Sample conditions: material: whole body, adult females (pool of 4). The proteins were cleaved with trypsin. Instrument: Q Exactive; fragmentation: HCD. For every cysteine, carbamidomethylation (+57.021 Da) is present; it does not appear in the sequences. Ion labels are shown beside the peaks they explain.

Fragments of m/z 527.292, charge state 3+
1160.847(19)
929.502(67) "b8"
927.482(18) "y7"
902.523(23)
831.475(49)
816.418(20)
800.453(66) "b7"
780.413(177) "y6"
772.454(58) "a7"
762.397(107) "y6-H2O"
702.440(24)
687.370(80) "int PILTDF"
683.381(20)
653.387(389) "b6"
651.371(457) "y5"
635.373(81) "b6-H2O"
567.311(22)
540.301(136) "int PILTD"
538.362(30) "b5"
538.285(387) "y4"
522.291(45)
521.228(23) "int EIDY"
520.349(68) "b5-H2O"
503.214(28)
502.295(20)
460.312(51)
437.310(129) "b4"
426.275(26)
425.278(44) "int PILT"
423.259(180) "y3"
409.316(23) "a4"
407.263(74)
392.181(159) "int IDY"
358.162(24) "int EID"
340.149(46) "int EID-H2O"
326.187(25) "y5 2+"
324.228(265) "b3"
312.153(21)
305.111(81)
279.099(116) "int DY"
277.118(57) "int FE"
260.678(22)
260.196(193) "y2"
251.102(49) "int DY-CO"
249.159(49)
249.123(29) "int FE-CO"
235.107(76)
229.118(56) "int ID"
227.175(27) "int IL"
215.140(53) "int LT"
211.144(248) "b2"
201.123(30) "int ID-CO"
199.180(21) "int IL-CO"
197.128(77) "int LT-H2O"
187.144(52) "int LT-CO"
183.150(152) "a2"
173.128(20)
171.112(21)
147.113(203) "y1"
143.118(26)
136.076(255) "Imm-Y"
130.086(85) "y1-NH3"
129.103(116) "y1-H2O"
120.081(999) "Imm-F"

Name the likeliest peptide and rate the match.
LPILTDFEIDYIK, confident
Likely also present: QPIEVLAEEISLLK, 3+, precursor 527.98. Ions: y4 460.312 | b5 567.311 | y6 702.440 | y8 902.523